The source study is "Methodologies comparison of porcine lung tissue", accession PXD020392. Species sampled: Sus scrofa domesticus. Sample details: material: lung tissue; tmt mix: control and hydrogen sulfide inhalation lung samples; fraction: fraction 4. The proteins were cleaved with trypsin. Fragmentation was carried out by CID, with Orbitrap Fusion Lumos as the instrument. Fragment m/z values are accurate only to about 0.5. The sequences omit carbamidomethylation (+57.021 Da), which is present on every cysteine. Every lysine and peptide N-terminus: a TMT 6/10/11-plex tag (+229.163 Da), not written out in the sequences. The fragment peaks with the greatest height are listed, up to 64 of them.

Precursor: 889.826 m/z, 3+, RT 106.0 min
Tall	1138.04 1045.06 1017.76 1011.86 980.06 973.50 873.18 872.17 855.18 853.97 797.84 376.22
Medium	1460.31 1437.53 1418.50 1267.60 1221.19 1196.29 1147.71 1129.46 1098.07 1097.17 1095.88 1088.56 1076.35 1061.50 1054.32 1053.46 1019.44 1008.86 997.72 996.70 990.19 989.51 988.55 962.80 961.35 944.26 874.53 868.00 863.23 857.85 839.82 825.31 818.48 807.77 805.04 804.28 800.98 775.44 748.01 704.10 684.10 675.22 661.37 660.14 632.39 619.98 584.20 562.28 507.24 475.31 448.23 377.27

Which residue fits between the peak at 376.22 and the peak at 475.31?
The two peaks differ by 99.09; this matches valine (V), residue mass 99.07.

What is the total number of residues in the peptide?
A total of 21 residues.

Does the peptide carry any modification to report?
No, there is none to report.

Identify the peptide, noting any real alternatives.
  SFDPFTEGIVDGIVANTLSVK 0.99

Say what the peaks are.
376.22 y(1), 475.31 y(2), 562.28 y(3), 675.22 y(4), 961.35 y(7), 872.17 y(15)++, 996.70 y(17)++, 1045.06 y(18)++, 1437.53 b(11), 748.01 b(12)++, 804.28 b(13)++, 853.97 b(14)++, 1097.17 b(19)++, 1053.46 b(7) or b(18)++, 377.27 y(1) 13C

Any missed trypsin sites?
No missed sites.

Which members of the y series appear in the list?
y1, y2, y3, y4, y7, y15, y17 and y18.

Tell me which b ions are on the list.
b11, b12, b13, b14 and b19.

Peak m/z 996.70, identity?
m/z 996.70 is assigned as y(17)++, that is, the last 17 residues (FTEGIVDGIVANTLSVK), charge 2+.